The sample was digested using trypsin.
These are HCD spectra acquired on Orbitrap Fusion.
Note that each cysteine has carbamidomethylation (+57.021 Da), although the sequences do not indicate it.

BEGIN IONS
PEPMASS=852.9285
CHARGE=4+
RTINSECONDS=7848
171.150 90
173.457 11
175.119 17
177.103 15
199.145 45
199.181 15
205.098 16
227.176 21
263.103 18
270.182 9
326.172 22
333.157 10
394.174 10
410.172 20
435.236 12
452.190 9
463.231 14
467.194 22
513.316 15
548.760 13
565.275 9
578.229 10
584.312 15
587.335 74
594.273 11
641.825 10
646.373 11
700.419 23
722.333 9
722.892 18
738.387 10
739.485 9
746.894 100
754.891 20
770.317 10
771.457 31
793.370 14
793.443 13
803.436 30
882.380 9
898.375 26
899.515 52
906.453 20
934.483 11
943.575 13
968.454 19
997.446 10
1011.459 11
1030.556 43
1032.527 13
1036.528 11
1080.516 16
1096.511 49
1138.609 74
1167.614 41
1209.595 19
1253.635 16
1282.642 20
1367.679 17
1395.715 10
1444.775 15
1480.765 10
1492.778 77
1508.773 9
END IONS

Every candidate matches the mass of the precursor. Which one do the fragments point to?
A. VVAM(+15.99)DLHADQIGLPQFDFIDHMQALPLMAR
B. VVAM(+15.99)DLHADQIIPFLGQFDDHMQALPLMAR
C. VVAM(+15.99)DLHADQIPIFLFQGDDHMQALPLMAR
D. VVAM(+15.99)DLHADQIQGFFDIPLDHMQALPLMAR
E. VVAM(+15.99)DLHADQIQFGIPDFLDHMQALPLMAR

D
Totals of matched b and y ions: 17 for A, 16 for B, 16 for C, 22 for D and 19 for E.

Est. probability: 0.99
Assignments:
171.15 a2
175.12 y1
177.10 GF-CO internal
199.15 b2
205.10 GF internal
263.10 FD internal
270.18 b3
326.17 DIP internal
333.16 QGF internal
410.17 FFD internal
452.19 HADQ internal
463.23 PLDH internal
467.19 GFFD internal
548.76 b10++
584.31 y10++
587.34 y5
594.27 PLDHM internal
641.83 y11++
700.42 y6
722.33 PLDHMQ internal
738.39 y13-NH3++
746.89 y13++
771.46 y7
803.44 y14++
899.52 y8
934.48 y16++
968.45 b9
1030.56 y9
1036.53 y18++
1096.51 b10
1167.61 y10
1209.60 b11
1282.64 y11
1395.72 y12
1492.78 y13